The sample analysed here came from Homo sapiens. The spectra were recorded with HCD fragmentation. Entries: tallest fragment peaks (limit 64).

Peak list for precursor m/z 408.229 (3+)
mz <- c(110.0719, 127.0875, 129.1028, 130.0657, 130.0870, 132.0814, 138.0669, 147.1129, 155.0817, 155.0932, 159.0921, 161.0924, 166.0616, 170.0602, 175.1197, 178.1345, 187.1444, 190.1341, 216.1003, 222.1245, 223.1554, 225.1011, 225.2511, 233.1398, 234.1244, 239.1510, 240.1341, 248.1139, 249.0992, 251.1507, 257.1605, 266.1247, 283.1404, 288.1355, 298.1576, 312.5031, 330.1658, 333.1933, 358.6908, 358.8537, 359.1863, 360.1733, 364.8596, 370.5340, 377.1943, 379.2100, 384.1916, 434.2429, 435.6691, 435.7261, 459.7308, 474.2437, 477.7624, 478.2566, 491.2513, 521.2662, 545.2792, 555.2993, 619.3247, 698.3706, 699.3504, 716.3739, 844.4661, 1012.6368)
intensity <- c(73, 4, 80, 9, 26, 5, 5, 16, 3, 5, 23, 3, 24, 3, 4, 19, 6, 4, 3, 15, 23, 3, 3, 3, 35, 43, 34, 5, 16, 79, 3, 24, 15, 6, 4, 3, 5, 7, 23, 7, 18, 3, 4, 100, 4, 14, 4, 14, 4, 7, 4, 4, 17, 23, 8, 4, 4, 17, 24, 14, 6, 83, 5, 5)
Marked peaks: [(147.1129, "y1 +K"), (333.1933, "y2 +W"), (434.2429, "y3 +T"), (619.3247, "y5 +GQ"), (716.3739, "y6 +P"), (358.6908, "y6++"), (844.4661, "y7 +K"), (555.2993, "y9++ +HQ"), (370.5340, "y9+++"), (251.1507, "b2 +LH"), (379.2100, "b3 +Q"), (129.1028, "y1-H2O"), (130.0870, "y1-NH3"), (545.2792, "y4-NH3"), (698.3706, "y6-H2O"), (699.3504, "y6-NH3"), (477.7624, "y8-H2O++"), (478.2566, "y8-NH3++"), (233.1398, "b2-H2O"), (223.1554, "a2"), (127.0875, "PG-CO internal"), (155.0817, "PG internal"), (257.1605, "QK internal"), (266.1247, "HQ internal"), (283.1404, "PGQ internal"), (288.1355, "TW internal"), (384.1916, "PGQT internal"), (110.0719, "imm. H"), (159.0921, "imm. W")]
Proposed sequence: LHQKPGQTWK
Certainty: 99%
Next best: -
Chemical formula: C56H87N17O14; Calculated mass: 1221.6618 Da; Share of listed intensity explained: 69%; From protein: Alpha-ketoglutarate-dependent dioxygenase alkB homolog 3 (ALKBH3, Q96Q83); Location: 34-43